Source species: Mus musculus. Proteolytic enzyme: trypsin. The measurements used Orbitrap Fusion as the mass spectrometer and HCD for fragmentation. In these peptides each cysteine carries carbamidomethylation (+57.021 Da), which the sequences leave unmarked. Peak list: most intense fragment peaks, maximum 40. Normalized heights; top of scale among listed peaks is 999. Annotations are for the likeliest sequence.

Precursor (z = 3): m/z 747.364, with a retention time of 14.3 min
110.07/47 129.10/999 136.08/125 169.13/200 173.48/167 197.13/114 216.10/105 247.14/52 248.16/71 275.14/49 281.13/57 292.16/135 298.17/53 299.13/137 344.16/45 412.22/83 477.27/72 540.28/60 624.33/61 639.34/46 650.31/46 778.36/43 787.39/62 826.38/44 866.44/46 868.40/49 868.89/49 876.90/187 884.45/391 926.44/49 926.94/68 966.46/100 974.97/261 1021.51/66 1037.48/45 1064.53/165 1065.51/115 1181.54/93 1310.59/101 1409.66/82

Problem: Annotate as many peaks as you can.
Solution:
immonium H 110.07
y1-H2O 129.10
immonium Y 136.08
int. PV-CO 169.13
int. PV 197.13
int. TN 216.10
y2 248.16
b2-NH3 275.14
b2 292.16
int. PVT 298.17
int. TNQ 344.16
int. PVTN 412.22
y4 477.27
int. PVTNQ 540.28
y5 624.33
int. PVTNQV 639.34
y16 3+ 650.31
y6 787.39
y13 2+ 826.38
y7-H2O 866.44
y14-NH3 2+ 868.40
y14 2+ 876.90
y7 884.45
y15 2+ 926.44
y15 2+ M+1 926.94
y16-NH3 2+ 966.46
y16 2+ 974.97
y8 1021.51
y9 1181.54
y10 1310.59
y11 1409.66

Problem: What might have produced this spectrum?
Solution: YKPVTNQVECHPYFTQTK (prob. 0.99)